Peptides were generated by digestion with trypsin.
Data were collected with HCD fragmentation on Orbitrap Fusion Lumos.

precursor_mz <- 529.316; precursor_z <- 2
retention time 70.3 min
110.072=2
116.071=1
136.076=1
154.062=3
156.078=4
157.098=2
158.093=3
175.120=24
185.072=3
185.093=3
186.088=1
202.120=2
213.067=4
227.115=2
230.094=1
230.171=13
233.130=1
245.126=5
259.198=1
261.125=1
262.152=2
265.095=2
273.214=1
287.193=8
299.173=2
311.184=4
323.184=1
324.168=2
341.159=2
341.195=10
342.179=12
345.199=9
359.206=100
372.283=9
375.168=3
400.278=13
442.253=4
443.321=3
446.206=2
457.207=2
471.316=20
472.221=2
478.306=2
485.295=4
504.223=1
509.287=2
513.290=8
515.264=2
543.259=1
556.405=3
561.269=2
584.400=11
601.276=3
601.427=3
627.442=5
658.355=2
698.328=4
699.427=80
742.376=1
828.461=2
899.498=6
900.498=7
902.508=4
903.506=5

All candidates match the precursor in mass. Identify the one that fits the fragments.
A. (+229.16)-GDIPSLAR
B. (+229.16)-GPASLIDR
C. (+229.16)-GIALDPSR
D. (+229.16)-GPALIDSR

C: (+229.16)-GIALDPSR.

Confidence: very high
Explained peaks: 157.098 [PS-CO internal], 158.093 [y1-NH3], 175.120 [y1], 185.093 [PS internal], 230.171 [tag ion], 245.126 [y2-NH3], 259.198 [a1], 262.152 [y2], 287.193 [b1], 341.195 [y3-H2O], 342.179 [y3-NH3], 359.206 [y3], 372.283 [a2], 400.278 [b2], 443.321 [a3], 457.207 [y4-NH3], 471.316 [b3], 556.405 [a4], 584.400 [b4], 658.355 [y6], 699.427 [b5]